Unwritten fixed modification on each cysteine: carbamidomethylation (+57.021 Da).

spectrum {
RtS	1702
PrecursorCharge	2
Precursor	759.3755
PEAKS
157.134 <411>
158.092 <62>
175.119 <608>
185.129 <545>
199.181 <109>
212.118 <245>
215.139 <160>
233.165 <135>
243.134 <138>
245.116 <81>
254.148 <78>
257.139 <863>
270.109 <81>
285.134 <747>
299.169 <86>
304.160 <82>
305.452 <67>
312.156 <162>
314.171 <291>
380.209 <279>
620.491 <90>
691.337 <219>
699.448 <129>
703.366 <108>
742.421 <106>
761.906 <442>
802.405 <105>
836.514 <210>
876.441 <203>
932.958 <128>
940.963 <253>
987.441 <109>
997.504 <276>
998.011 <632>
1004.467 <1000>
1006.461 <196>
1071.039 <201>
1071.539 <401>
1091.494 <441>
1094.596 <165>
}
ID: ALELSPSETQSAER 99%
Modified residues: none
Calculated mass: 1516.7369 Da
Intensity explained: 35%
Bonds covered: 7 of 13
Species: Madurella mycetomatis
Neutral mass: 1516.736 Da
Order not shown by the fragments: A1-L2, P6-E8, T9-A12
Peaks accounted for: 157.13 [a2] | 158.09 [y1-NH3] | 175.12 [y1] | 185.13 [b2] | 304.16 [y2] | 314.17 [b3] | 691.34 [y6] | 987.44 [y9-NH3] | 1004.47 [y9] | 1091.49 [y10]

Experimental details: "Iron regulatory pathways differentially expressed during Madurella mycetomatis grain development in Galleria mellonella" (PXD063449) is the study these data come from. The sample originates from Madurella mycetomatis. The peptides come from proteins digested with trypsin. Spectra were recorded on Q Exactive using HCD fragmentation.